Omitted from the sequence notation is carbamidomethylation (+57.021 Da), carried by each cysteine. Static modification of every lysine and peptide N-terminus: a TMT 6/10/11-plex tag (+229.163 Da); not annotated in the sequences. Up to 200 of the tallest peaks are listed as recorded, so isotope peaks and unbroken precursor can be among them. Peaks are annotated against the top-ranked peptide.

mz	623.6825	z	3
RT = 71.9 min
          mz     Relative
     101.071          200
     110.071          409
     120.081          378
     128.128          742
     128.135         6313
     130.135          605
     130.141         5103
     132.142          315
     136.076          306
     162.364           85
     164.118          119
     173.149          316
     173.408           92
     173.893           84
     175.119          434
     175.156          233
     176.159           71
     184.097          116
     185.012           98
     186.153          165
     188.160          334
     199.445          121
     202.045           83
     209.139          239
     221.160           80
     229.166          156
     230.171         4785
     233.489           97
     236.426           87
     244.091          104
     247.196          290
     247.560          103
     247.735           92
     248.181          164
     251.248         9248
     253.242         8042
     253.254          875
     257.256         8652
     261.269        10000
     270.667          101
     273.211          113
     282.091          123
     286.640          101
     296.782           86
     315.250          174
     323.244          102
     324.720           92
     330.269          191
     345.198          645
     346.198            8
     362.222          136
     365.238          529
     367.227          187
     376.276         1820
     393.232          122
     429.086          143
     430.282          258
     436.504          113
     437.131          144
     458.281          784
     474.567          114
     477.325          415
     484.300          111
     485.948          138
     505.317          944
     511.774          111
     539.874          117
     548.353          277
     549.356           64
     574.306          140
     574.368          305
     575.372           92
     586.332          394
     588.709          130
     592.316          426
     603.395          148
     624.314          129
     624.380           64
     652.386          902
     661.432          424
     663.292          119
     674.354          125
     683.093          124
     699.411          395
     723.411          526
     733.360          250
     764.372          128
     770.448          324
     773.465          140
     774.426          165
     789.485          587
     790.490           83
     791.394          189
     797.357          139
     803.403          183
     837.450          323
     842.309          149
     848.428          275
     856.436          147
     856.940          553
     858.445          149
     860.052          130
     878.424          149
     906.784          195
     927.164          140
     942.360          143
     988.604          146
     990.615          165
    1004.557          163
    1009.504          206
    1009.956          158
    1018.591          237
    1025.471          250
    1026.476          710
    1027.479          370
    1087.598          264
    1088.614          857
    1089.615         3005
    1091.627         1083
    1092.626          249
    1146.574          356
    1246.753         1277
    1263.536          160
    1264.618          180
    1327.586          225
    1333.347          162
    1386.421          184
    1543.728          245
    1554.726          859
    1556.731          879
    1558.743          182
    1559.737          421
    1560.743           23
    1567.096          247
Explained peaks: reporter ion at 128.14; reporter ion at 130.14; whole tag at 230.17; y1 at 376.28; y2 at 505.32; y3 at 652.39; reporter ion at 128.13; b1 at 345.20; reporter ion at 130.14; b3 at 789.49; y4 at 723.41; immonium F at 120.08; y5 at 837.45; y4++ at 362.22; b8-NH3++ at 674.35; b3 iso1 at 790.49; b1 iso1 at 346.20
Peptide candidates: {"DKSNENAFEK": 0.90}
Chemical formula: C73[13C]12H136N17[15N]3O26
Precursor mass error: +0.5 ppm
Backbone bonds with an ion: 7 of 9
Source protein: B box-type domain-containing protein (MGAL_10B075334, A0A8B6CS88)
Organism: Mytilus galloprovincialis
Order taken from the database: K2-S3, N4-E5

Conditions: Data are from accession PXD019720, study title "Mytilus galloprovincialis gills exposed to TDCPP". The material is from Mytilus galloprovincialis. Recorded for this sample: run type: fraction series; material: gills; mixed conditions: control, solvent control (acetone) and TDCPP 10 µg/L at 7 and 28 days; extract: high pH reversed-phase peptide fraction; fraction: fraction 4. For digestion, trypsin was used. Measured on LTQ Orbitrap Elite.